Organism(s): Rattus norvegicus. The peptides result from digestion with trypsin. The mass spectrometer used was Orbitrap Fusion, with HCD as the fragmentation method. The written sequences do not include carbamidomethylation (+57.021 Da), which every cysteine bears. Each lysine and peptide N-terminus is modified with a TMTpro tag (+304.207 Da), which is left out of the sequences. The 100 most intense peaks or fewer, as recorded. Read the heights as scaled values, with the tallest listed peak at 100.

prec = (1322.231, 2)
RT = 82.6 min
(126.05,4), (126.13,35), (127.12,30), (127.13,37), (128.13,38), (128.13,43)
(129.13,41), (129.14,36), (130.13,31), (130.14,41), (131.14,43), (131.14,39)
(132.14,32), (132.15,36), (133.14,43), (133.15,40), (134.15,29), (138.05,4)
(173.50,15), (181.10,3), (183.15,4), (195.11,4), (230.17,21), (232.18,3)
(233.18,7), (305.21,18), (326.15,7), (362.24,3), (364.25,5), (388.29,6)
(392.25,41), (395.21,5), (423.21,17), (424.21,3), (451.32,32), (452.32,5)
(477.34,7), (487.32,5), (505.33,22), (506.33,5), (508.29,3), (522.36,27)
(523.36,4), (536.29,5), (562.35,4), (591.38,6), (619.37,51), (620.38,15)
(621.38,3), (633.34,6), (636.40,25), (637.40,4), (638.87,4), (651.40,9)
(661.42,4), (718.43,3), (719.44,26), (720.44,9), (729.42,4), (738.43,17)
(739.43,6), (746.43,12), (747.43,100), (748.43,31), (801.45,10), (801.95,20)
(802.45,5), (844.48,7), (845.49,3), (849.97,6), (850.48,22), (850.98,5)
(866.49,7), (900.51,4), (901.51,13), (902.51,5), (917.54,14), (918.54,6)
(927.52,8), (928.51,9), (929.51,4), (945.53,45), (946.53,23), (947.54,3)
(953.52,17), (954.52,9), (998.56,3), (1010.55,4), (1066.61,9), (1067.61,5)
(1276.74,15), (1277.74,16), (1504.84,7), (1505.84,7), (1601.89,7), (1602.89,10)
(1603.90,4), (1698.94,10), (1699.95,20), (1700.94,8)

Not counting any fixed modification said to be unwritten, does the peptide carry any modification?
No.

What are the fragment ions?
y1 (451.32), y2 (522.36), y3 (651.40), y4 (738.43), y5 (866.49), y6 (953.52), y7 (1066.61), y9 (1276.74), y9^2 (638.87), y11 (1504.84), y12 (1601.89), y12^2 (801.45), y13 (1698.94), y13^2 (849.97), b1 (392.25), b2 (505.33), b3 (619.37), b4 (747.43), b5 (844.48), b6 (945.53), b2-H2O (487.32), b4-H2O (729.42), b6-H2O (927.52), b6-NH3 (928.51), a1 (364.25), a2 (477.34), a3 (591.38), a4 (719.44), a6 (917.54), int. PP (195.11), int. PPM (326.15), int. PPPM (423.21), int. PPMPI (536.29), int. PPPMPI (633.34), whole tag (305.21), reporter ion (126.13), reporter ion (127.12), reporter ion (127.13), reporter ion (128.13), reporter ion (128.13), reporter ion (129.13), reporter ion (129.14), reporter ion (130.13), reporter ion (130.14), reporter ion (131.14), reporter ion (131.14), reporter ion (132.14), reporter ion (132.15), reporter ion (133.14), reporter ion (133.15), reporter ion (134.15), int. PPPM isotope (424.21), y1 isotope (452.32), b2 isotope (506.33), y2 isotope (523.36), b3 isotope (620.38), b3 2nd isotope (621.38), a4 isotope (720.44), y4 isotope (739.43), b4 isotope (748.43), b5 isotope (845.49), a6 isotope (918.54), b6-NH3 isotope (929.51), b6 isotope (946.53), b6 2nd isotope (947.54), y6 isotope (954.52), y7 isotope (1067.61), y9 isotope (1277.74), y11 isotope (1505.84), y12 isotope (1602.89), y12 2nd isotope (1603.90), y13 isotope (1699.95), y13 2nd isotope (1700.94)

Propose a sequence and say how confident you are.
SLNQPTPPPMPILSQSEAK, 99%

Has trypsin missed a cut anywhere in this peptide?
There are none.